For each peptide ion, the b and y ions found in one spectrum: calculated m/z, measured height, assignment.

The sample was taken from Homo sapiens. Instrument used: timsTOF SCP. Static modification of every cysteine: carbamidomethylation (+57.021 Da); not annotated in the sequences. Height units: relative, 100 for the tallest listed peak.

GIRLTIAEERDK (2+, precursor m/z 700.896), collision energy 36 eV
Masse 418.241, Int. 88 <y3>;
Masse 541.346, Int. 68 <b5>;
Masse 547.283, Int. 94 <y4>;
Masse 654.430, Int. 32 <b6>;
Masse 747.363, Int. 55 <y6>;
Masse 854.509, Int. 100 <b8>;
Masse 961.495, Int. 58 <y8>

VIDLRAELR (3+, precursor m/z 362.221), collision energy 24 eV
Masse 288.203, Int. 85 <y2>;
Masse 322.696, Int. 46 <y5^2>;
Masse 379.238, Int. 100 <y6^2>;
Masse 417.246, Int. 34 <y3>;
Masse 436.751, Int. 75 <y7^2>;
Masse 488.283, Int. 52 <y4>;
Masse 493.293, Int. 85 <y8^2>

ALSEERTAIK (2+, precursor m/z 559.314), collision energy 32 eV
Masse 260.197, Int. 55 <y2>;
Masse 272.160, Int. 62 <b3>;
Masse 331.234, Int. 36 <y3>;
Masse 588.383, Int. 27 <y5>;
Masse 686.347, Int. 48 <b6>;
Masse 717.425, Int. 23 <y6>;
Masse 787.394, Int. 37 <b7>;
Masse 846.468, Int. 38 <y7>;
Masse 858.432, Int. 40 <b8>;
Masse 933.500, Int. 100 <y8>;
Masse 971.516, Int. 29 <b9>;
Masse 1046.584, Int. 22 <y9>

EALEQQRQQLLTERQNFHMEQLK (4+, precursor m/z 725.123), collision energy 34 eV
Masse 201.087, Int. 48 <b2>;
Masse 314.171, Int. 51 <b3>;
Masse 388.255, Int. 35 <y3>;
Masse 393.202, Int. 47 <y6^2>;
Masse 443.214, Int. 45 <b4>;
Masse 492.249, Int. 48 <b8^2>;
Masse 556.278, Int. 59 <b9^2>;
Masse 612.820, Int. 65 <b10^2>;
Masse 648.339, Int. 60 <y5>;
Masse 780.883, Int. 47 <y12^2>;
Masse 784.407, Int. 100 <b13^2>;
Masse 837.425, Int. 72 <y13^2>;
Masse 855.432, Int. 5 <b7>;
Masse 862.458, Int. 52 <b14^2>;
Masse 893.967, Int. 42 <y14^2>;
Masse 926.487, Int. 31 <b15^2>;
Masse 932.466, Int. 18 <y7>;
Masse 1111.549, Int. 56 <b9>

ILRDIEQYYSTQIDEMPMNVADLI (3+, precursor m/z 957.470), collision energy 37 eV
Masse 245.186, Int. 58 <y2>;
Masse 360.213, Int. 100 <y3>;
Masse 431.250, Int. 82 <y4>;
Masse 530.318, Int. 45 <y5>;
Masse 597.811, Int. 79 <b9^2>;
Masse 740.430, Int. 34 <b6>;
Masse 755.880, Int. 49 <b12^2>;
Masse 812.422, Int. 76 <b13^2>;
Masse 868.489, Int. 43 <b7>;
Masse 869.936, Int. 29 <b14^2>;
Masse 872.455, Int. 77 <y8>;
Masse 934.457, Int. 72 <b15^2>;
Masse 999.977, Int. 62 <b16^2>;
Masse 1003.495, Int. 18 <y9>;
Masse 1031.552, Int. 54 <b8>;
Masse 1114.024, Int. 49 <b18^2>;
Masse 1171.046, Int. 70 <b19^2>;
Masse 1313.612, Int. 66 <b22^2>

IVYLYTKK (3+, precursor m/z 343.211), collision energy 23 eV
Masse 326.705, Int. 42 <y5^2>;
Masse 376.223, Int. 48 <b3>;
Masse 376.255, Int. 40 <y3>;
Masse 539.319, Int. 32 <y4>;
Masse 652.403, Int. 100 <y5>;
Masse 815.466, Int. 16 <y6>

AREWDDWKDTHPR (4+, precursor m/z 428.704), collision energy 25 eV
Masse 255.643, Int. 67 <y4^2>;
Masse 272.172, Int. 55 <y2>;
Masse 357.188, Int. 53 <b3>;
Masse 377.204, Int. 65 <y6^2>;
Masse 409.231, Int. 66 <y3>;
Masse 510.278, Int. 100 <y4>;
Masse 527.757, Int. 62 <y8^2>;
Masse 543.267, Int. 24 <b4>;
Masse 625.305, Int. 76 <y5>;
Masse 658.294, Int. 59 <b5>;
Masse 753.400, Int. 6 <y6>;
Masse 773.321, Int. 58 <b6>;
Masse 959.401, Int. 33 <b7>

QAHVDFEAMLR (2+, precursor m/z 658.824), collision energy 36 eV
Masse 337.162, Int. 100 <b3>;
Masse 436.230, Int. 47 <b4>;
Masse 490.281, Int. 98 <y4>;
Masse 766.392, Int. 58 <y6>;
Masse 881.419, Int. 19 <y7>;
Masse 980.487, Int. 56 <y8>;
Masse 1117.546, Int. 44 <y9>

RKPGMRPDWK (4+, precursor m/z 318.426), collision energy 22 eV
Masse 285.203, Int. 85 <b2>;
Masse 333.192, Int. 28 <y2>;
Masse 416.710, Int. 42 <y6^2>;
Masse 445.221, Int. 100 <y7^2>;
Masse 448.219, Int. 71 <y3>;
Masse 469.753, Int. 82 <b8^2>;
Masse 493.747, Int. 32 <y8^2>;
Masse 545.272, Int. 51 <y4>;
Masse 889.435, Int. 30 <y7>

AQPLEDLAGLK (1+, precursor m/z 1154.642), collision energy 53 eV
Masse 317.218, Int. 71 <y3>;
Masse 388.255, Int. 100 <y4>;
Masse 501.340, Int. 19 <y5>;
Masse 616.366, Int. 51 <y6>;
Masse 745.409, Int. 39 <y7>;
Masse 767.393, Int. 61 <b7>;
Masse 838.430, Int. 81 <b8>;
Masse 895.452, Int. 39 <b9>;
Masse 955.546, Int. 80 <y9>;
Masse 1008.536, Int. 40 <b10>

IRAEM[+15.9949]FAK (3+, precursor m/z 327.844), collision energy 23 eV
Masse 270.192, Int. 73 <b2>;
Masse 309.157, Int. 100 <b5^2>;
Masse 365.218, Int. 62 <y3>;
Masse 470.272, Int. 69 <b4>;
Masse 617.308, Int. 37 <b5>;
Masse 641.296, Int. 69 <y5>

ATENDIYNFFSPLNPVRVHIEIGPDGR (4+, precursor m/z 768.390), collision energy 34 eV
Masse 501.242, Int. 32 <y5>;
Masse 531.205, Int. 90 <b5>;
Masse 614.326, Int. 70 <y6>;
Masse 624.844, Int. 100 <y11^2>;
Masse 644.289, Int. 39 <b6>;
Masse 743.368, Int. 39 <y7>;
Masse 856.452, Int. 50 <y8>;
Masse 884.995, Int. 75 <y16^2>;
Masse 928.510, Int. 70 <y17^2>;
Masse 1002.045, Int. 98 <y18^2>